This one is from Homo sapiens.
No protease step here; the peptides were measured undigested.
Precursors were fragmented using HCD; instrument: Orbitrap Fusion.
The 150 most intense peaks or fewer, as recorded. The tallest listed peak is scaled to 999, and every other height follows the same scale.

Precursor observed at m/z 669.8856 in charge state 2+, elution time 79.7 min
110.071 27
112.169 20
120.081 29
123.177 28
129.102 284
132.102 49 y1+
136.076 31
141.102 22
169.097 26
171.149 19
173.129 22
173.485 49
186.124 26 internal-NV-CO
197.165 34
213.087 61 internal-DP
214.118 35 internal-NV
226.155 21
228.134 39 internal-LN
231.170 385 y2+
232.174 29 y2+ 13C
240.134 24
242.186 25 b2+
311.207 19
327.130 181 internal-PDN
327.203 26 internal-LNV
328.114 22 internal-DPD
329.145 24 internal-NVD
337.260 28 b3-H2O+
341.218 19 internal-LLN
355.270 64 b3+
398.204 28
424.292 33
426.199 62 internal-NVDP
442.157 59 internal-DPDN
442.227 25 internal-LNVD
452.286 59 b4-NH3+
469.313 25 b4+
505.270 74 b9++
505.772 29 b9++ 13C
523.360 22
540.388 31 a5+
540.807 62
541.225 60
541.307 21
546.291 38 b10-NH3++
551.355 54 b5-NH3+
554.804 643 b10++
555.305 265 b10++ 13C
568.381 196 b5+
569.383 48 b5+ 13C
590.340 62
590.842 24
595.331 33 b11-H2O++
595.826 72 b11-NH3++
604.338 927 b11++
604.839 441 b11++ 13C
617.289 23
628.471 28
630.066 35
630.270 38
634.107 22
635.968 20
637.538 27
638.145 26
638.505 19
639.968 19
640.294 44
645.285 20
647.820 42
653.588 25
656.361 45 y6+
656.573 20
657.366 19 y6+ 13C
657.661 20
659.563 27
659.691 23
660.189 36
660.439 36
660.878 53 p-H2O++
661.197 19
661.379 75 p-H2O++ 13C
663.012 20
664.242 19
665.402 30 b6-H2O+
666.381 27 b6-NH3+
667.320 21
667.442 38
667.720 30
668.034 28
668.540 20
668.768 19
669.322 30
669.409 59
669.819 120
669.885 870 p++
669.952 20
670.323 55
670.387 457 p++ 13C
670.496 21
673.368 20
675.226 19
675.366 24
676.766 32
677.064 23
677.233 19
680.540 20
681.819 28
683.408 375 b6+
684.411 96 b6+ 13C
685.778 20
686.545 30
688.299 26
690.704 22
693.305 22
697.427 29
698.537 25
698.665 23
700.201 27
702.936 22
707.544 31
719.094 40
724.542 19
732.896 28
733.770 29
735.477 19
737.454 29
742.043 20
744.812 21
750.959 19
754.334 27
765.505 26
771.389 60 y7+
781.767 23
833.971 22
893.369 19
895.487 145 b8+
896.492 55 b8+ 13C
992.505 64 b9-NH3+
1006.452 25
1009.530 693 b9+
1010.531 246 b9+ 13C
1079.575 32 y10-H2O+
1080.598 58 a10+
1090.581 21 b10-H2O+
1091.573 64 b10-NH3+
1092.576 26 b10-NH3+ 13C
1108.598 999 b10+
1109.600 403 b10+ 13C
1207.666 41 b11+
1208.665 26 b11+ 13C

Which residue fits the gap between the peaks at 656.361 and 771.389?
Observed 115.028, residue mass 115.027, matched to aspartate (D).

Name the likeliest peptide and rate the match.
KLLNVDPDNVVL
Reliability: 0.99
Also possible: -

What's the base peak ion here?
The ion at m/z 1108.598 is b10+, corresponding to the first 10 residues (KLLNVDPDNV), charge 1+.

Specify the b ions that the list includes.
b2, b3, b4, b5, b6, b8, b9, b10 and b11.